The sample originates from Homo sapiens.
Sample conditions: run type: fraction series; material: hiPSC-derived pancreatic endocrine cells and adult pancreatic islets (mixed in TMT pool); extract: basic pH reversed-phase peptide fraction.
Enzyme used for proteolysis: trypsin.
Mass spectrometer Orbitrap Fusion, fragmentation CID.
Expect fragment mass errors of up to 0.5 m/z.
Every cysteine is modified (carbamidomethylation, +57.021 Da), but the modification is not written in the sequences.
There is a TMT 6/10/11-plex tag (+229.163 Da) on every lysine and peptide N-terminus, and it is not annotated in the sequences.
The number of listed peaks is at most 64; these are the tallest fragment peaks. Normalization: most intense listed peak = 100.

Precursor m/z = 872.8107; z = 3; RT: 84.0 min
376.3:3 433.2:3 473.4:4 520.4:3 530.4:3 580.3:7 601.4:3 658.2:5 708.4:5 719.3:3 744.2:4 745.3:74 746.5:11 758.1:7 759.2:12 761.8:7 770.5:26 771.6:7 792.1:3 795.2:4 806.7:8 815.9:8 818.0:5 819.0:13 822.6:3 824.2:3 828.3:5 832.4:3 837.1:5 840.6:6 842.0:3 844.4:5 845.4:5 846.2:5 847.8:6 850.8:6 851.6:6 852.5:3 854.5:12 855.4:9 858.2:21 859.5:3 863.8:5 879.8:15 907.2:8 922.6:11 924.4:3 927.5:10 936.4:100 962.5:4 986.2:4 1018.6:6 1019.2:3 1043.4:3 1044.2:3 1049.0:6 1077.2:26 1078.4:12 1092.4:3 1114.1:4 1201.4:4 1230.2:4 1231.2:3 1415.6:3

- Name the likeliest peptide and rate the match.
  HNVPDDGLPLQSQQLPQSGK (prob. 0.99)

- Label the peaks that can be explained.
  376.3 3 y1
433.2 3 y2
473.4 4 none
520.4 3 none
530.4 3 none
580.3 7 b3
601.4 3 none
658.2 5 none
708.4 5 none
719.3 3 none
744.2 4 none
745.3 74 y5
746.5 11 y5 iso1
758.1 7 none
759.2 12 none
761.8 7 none
770.5 26 y12(2+)
771.6 7 none
792.1 3 b5
795.2 4 none
806.7 8 b13-H2O(2+)
815.9 8 b13(2+)
818.0 5 none
819.0 13 none
822.6 3 none
824.2 3 none
828.3 5 none
832.4 3 none
837.1 5 none
840.6 6 none
842.0 3 none
844.4 5 none
845.4 5 none
846.2 5 none
847.8 6 none
850.8 6 none
851.6 6 none
852.5 3 none
854.5 12 none
855.4 9 none
858.2 21 y6
859.5 3 none
863.8 5 none
879.8 15 b14(2+)
907.2 8 b6
922.6 11 none
924.4 3 none
927.5 10 b15-H2O(2+)
936.4 100 b15(2+)
962.5 4 none
986.2 4 none
1018.6 6 none
1019.2 3 none
1043.4 3 none
1044.2 3 none
1049.0 6 b17(2+)
1077.2 26 b8
1078.4 12 b8 iso1
1092.4 3 b18(2+)
1114.1 4 none
1201.4 4 y9
1230.2 4 none
1231.2 3 none
1415.6 3 b11

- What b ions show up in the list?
  b3, b5, b6, b8, b11, b13, b14, b15, b17 and b18.

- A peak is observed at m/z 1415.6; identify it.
  The ion observed at m/z 1415.6 is b11. It represents the first 11 residues (HNVPDDGLPLQ), charge 1+.